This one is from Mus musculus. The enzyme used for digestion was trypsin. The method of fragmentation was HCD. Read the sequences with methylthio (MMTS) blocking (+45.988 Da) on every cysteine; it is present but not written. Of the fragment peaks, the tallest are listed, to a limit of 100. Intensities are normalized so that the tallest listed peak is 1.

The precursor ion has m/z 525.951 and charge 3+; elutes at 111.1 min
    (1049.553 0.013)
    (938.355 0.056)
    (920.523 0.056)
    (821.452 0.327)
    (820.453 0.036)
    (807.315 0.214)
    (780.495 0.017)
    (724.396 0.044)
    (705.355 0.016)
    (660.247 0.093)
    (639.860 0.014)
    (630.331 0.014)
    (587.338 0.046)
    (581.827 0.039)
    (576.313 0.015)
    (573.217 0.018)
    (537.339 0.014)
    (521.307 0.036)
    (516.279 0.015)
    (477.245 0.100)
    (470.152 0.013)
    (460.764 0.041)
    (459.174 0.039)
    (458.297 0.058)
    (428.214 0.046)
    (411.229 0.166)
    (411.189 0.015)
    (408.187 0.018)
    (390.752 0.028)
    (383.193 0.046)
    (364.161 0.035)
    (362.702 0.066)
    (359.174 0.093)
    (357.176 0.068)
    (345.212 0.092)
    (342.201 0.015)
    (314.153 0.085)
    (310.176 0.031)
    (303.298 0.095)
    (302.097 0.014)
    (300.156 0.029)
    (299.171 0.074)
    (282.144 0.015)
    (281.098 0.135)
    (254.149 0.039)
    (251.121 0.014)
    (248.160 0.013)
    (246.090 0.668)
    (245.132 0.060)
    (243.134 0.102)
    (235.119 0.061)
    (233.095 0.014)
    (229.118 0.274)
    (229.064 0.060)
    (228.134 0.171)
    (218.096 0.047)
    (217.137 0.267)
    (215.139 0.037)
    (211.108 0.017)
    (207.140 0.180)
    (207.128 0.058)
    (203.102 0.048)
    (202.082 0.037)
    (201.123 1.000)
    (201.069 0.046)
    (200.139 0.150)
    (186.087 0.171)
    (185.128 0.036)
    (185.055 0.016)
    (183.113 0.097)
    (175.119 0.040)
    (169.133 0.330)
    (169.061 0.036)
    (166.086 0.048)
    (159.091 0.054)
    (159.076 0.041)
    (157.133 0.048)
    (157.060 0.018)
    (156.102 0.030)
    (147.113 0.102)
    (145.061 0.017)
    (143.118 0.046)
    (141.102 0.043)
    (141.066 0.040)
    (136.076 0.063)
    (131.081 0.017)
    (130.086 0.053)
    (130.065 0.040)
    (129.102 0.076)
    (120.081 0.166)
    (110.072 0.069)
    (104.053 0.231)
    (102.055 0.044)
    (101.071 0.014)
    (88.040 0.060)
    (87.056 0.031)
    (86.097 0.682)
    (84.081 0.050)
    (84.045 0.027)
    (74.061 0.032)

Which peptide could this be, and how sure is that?
* DLANLEVPHELPTK (0.99)

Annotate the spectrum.
74.06 [y1^2], 84.05 [imm. E-18], 84.08 [imm. K-17], 86.10 [imm. L/I], 87.06 [imm. N], 88.04 [a1], 102.06 [imm. E], 110.07 [imm. H], 129.10 [y1-18], 130.09 [y1-17], 147.11 [y1], 201.12 [a2], 211.11 [b2-18], 229.12 [b2], 248.16 [y2], 282.14 [b3-18], 299.17 [internal LAN], 300.16 [b3], 342.20 [internal LEV], 345.21 [y3], 357.18 [internal NLE], 362.70 [y6^2], 364.16 [internal PHE], 411.23 [y7^2], 428.21 [internal ANLE], 458.30 [y4], 460.76 [y8^2], 477.25 [internal PHEL], 516.28 [y9-18^2], 581.83 [y10^2], 587.34 [y5], 630.33 [y11-17^2], 724.40 [y6], 821.45 [y7], 920.52 [y8], 1049.55 [y9]
Another precursor seems to contribute: LMFSNCYK, 2+, precursor 526.22. Ions: 245.13 [b2], 310.18 [y2], 459.17 [y3], 573.22 [y4], 660.25 [y5], 807.32 [y6], 938.36 [y7]